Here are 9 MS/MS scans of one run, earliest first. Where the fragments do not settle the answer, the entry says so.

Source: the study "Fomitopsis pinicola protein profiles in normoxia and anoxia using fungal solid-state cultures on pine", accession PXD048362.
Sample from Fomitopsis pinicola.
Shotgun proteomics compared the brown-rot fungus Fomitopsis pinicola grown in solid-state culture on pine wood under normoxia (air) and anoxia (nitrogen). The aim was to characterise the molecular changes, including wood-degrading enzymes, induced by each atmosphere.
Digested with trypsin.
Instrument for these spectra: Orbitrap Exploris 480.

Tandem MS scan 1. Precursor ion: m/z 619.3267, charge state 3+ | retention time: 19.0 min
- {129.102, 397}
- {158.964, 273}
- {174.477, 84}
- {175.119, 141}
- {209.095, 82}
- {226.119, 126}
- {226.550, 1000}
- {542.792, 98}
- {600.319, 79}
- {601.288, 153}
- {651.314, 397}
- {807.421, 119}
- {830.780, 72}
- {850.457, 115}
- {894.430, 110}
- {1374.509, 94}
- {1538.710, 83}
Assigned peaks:
y1 +R 175.119
y7 894.430
b6 651.314
b2-H2O 226.119
Suggested sequence: DKAQHAVVLDKPTYDR (prob. 60%) / another sequence or form (prob. 40%)

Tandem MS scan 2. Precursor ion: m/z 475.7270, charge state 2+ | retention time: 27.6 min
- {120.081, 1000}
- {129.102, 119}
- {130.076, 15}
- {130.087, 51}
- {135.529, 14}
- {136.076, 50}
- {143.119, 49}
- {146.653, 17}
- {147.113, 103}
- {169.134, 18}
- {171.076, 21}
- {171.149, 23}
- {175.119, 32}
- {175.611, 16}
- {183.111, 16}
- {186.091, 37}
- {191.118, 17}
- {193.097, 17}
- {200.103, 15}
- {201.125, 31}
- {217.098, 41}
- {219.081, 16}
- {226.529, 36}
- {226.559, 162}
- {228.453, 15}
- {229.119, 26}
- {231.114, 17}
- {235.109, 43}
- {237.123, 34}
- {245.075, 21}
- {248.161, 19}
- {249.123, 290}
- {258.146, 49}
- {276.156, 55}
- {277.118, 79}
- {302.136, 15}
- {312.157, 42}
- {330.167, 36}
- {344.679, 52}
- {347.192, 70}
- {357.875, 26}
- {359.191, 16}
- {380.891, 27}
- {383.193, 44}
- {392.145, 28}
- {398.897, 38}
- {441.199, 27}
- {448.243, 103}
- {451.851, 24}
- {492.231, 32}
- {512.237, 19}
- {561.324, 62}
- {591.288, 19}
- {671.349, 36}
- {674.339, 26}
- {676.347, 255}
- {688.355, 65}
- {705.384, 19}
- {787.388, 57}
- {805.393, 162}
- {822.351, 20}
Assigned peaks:
y1 +K 147.113
y2 +T 248.161
y4 +DE 492.231
y6 +PV 688.355
y6++ 344.679
y1-H2O 129.102
y1-NH3 130.087
y3-H2O 359.191
a2 235.109
internal DPV 312.157
internal PVDE 441.199
Imm-F 120.081
Suggested sequence: FDPVDETK (prob. 80%) / another sequence or form (prob. 20%)

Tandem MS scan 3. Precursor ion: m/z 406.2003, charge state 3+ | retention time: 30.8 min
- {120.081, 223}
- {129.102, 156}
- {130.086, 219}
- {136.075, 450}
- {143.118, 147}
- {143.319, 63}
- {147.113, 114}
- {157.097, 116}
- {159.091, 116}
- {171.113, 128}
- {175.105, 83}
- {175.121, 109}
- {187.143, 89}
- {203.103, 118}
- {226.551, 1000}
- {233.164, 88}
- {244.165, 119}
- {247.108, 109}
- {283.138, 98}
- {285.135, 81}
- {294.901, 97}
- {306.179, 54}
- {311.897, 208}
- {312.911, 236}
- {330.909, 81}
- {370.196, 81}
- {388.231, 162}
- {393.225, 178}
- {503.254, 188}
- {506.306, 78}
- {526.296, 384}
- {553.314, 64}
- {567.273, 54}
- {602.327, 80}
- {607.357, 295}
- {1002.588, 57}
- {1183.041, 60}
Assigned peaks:
y1 +R 175.121
y4 +GGV 388.231
y5 +D 503.254
y6 +V 602.327
y7++ +H 370.196
Imm-Y 136.075
Imm-W 159.091
Suggested sequence: QYWHVDGGVR (prob. 90%)

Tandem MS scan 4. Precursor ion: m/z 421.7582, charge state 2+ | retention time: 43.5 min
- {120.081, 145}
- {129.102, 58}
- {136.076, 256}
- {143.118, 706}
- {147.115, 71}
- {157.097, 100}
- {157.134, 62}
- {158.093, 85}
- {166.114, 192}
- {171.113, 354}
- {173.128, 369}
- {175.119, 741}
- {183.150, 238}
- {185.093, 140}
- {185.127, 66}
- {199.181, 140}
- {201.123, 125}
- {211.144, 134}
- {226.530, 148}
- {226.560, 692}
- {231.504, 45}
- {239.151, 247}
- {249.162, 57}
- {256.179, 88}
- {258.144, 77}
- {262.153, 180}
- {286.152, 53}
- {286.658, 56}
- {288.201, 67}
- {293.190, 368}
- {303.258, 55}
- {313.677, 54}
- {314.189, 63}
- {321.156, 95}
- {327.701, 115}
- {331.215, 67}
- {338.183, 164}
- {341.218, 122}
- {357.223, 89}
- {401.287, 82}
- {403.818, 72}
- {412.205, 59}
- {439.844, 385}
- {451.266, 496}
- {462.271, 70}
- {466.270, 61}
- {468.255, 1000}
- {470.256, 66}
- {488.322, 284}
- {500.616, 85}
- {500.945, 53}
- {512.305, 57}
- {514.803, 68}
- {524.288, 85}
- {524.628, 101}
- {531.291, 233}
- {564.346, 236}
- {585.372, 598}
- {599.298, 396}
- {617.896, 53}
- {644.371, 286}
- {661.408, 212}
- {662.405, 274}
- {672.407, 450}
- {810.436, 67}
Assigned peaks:
y1 +R 175.119
y2 +L 288.201
y3 +L 401.287
y4 +S 488.322
y5 +P 585.372
y5++ 293.190
y6 +S 672.407
b2 +GL 171.113
b3 +S 258.144
y1-NH3 158.093
y6-H2O++ 327.701
a2 143.118
Suggested sequence: GLSPSLLR (prob. 90%)
Looks chimeric with: VRPDMPIIYR/3 at m/z 420.57, with b2 256.179, y2 338.183, y3 451.266, b4 468.255, y4 564.346, b5 599.298, y5 661.408

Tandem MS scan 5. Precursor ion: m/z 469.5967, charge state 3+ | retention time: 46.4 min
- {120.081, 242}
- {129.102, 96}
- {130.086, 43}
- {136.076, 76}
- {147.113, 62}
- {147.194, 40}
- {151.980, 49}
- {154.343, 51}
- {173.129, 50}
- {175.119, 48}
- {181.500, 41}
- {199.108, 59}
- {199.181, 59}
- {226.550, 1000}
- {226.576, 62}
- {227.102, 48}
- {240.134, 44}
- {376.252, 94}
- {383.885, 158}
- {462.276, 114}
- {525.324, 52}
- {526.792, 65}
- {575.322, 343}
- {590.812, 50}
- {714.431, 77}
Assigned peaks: no ion series assigned
Suggested sequence: unassigned

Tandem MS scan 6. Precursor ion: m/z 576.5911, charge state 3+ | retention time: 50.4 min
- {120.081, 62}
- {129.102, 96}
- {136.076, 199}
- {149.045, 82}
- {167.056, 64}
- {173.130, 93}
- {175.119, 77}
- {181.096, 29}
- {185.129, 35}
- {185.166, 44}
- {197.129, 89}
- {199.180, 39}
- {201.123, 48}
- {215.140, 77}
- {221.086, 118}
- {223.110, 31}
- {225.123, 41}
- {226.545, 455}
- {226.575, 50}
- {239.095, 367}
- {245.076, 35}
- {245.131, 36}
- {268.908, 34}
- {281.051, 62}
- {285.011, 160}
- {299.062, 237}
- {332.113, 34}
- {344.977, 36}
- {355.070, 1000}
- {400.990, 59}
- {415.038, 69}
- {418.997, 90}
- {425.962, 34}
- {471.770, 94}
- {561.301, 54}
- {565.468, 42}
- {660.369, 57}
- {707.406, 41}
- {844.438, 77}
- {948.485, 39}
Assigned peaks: no ion series assigned
Suggested sequence: not identified

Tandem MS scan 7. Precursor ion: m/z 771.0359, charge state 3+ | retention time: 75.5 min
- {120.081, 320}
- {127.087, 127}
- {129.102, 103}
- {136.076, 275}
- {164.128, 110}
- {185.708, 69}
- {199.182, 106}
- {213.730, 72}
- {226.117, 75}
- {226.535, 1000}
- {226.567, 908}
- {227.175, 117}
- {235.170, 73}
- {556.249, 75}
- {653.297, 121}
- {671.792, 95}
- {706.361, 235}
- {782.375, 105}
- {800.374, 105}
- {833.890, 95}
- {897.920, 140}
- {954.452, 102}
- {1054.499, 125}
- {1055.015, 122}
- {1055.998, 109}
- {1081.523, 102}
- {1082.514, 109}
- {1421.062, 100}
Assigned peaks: no ion series assigned
Suggested sequence: unassigned

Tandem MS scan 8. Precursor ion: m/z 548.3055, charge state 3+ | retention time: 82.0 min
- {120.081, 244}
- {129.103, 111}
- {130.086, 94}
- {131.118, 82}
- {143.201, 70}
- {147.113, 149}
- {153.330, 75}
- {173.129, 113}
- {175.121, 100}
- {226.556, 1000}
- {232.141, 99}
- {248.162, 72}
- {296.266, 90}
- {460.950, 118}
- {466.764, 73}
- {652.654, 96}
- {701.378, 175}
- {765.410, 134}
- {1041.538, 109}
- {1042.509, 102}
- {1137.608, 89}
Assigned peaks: no ion series assigned
Suggested sequence: unknown

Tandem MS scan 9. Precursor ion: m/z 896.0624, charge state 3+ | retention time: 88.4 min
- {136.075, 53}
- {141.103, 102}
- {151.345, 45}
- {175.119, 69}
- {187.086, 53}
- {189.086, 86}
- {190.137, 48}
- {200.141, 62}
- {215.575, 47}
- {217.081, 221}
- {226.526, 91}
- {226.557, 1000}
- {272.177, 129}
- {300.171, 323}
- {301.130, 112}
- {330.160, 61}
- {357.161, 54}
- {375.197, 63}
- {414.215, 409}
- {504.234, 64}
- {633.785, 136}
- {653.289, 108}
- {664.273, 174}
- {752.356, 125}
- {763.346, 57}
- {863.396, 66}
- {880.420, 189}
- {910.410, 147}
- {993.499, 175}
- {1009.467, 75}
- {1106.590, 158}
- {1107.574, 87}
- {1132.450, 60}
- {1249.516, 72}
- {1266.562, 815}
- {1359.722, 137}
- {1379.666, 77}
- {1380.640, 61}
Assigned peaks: no ion series assigned
Suggested sequence: not identified
Some peaks fit a peptide that may have been co-isolated: LWNLPC(+57.02)VFVC(+57.02)ENNK/2 at m/z 896.93, with b2 300.171, y3 375.197, b3 414.215, y5 664.273, y7 910.410, y10 1266.562